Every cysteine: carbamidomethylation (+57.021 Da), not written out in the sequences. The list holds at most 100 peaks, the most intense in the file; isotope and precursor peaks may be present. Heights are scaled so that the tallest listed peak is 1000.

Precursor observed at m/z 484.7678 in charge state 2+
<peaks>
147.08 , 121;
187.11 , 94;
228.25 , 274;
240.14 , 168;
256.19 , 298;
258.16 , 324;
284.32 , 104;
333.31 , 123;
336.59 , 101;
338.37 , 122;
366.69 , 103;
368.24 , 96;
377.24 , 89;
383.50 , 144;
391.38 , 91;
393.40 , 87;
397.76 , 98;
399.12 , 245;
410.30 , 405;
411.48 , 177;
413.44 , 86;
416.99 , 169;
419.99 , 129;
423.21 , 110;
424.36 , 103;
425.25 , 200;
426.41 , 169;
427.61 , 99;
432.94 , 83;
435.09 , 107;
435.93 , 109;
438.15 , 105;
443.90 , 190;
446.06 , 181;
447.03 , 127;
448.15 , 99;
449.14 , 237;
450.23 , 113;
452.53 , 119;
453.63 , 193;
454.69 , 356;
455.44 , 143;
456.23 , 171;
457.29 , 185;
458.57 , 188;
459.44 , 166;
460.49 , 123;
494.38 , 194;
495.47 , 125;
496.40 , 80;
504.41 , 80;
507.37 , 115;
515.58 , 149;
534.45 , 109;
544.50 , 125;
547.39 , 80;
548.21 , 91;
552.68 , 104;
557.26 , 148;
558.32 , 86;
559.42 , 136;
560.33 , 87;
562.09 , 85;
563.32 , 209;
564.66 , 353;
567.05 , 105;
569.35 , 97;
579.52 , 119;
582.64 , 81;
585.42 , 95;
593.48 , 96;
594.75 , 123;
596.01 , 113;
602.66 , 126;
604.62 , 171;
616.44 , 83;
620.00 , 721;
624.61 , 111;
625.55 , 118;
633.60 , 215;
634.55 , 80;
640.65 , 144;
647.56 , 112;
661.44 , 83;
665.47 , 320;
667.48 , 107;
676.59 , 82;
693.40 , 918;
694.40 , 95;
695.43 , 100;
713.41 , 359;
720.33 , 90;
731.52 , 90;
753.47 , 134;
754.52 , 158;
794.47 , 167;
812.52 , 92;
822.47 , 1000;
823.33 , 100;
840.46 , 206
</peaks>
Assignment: RVPGPWEK (99%)
Molecular formula: C45H69N13O11
Precursor error: -3.0 ppm
Cleavages seen: 7 of 7
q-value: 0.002
Measured neutral mass: 967.521 Da
Fragment assignments: y1 at 147.08 | a2 at 228.25 | b2 at 256.19 | y2-H2O at 258.16 | b4 at 410.30 | b5 at 507.37 | y4 at 559.42 | y5 at 616.44 | b6 at 693.40 | b6 iso1 at 694.40 | y6 at 713.41 | y7-H2O or a7 at 794.47 | y7 at 812.52 | b7 at 822.47 | b7 iso1 at 823.33

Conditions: Organisms in this study: Mus musculus and Rattus norvegicus. Recorded for this sample: material: brain membrane fraction; treatment: affinity purification with anti-NRX1-3; method: Orbitrap Elite, CID top10. Digestion: trypsin. For these spectra the fragmentation method was CID. Fragments were measured at unit resolution, so match them within 0.5 m/z.